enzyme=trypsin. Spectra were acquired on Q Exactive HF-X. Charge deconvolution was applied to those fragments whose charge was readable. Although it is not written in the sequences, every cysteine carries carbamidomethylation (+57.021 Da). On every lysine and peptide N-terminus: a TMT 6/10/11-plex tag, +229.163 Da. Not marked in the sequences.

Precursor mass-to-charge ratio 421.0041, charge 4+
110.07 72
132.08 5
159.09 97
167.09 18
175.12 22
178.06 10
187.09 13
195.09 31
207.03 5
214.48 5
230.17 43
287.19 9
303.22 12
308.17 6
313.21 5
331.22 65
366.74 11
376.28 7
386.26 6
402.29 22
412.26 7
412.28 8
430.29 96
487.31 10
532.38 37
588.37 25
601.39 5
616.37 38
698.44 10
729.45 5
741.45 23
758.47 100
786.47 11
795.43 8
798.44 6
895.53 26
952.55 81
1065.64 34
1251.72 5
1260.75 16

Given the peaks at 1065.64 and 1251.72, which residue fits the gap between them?
The gap equals 186.08 and corresponds to tryptophan (W), which has a residue mass of 186.08.

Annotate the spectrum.
175.12: y1, 532.38: y2, 758.47: y4, 895.53: y5, 952.55: y6, 1065.64: y7, 1251.72: y8, 331.22: b1, 430.29: b2, 616.37: b3, 729.45: b4, 786.47: b5, 741.45: y4-NH3, 412.28: b2-H2O, 303.22: a1, 402.29: a2, 588.37: a3, 167.09: GH-CO internal, 195.09: GH internal, 308.17: LGH internal, 487.31: EK internal, 110.07: H immonium, 159.09: W immonium, 230.17: tag ion

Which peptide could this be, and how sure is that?
TVWLGHPEKR
Confidence: confident
Other possibilities: none close

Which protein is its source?
Probable phospholipid-transporting ATPase IIA (ATP9A, O75110), residues 40 to 49.

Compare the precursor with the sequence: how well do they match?
m/z (calc) = 421.0042; error = -0.2 ppm.